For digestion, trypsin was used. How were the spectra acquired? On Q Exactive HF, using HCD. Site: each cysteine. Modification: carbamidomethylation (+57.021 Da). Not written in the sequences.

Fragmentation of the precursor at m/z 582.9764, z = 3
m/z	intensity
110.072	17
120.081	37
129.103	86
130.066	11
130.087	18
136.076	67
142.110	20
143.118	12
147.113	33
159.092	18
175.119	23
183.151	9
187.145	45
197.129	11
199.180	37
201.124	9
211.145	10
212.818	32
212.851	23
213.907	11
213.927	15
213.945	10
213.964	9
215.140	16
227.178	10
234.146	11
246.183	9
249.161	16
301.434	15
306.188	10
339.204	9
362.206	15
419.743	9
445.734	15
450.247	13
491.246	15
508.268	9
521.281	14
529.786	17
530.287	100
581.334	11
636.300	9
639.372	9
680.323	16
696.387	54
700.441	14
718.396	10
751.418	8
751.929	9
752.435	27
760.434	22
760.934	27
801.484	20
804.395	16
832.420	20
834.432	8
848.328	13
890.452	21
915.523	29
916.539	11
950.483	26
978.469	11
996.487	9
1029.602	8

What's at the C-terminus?
Lysine, K.

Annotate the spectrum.
y1+ +K: 147.113
y2+ +S: 234.146
y4+ +GA: 362.206
y5+ +E: 491.246
y8+ +NNL: 832.420
b5+: 639.372
b6+ +L: 752.435
b7+ +Y: 915.523
y1-H2O+: 129.103
y1-NH3+: 130.087
y9-NH3+: 978.469
b3-NH3+: 339.204
Imm-Y: 136.076
Imm-W: 159.092

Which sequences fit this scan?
{"KINPWLYNNLEGASK": "high"}

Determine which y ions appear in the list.
y1, y2, y4, y5 and y8.

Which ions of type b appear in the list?
b5, b6 and b7.

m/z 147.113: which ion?
The signal at m/z 147.113 is annotated y1+: the last residue (K), charge 1+.

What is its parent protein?
1-phosphatidylinositol phosphodiesterase (LOC100000275, A0A8M9NZW1), residues 247 to 261.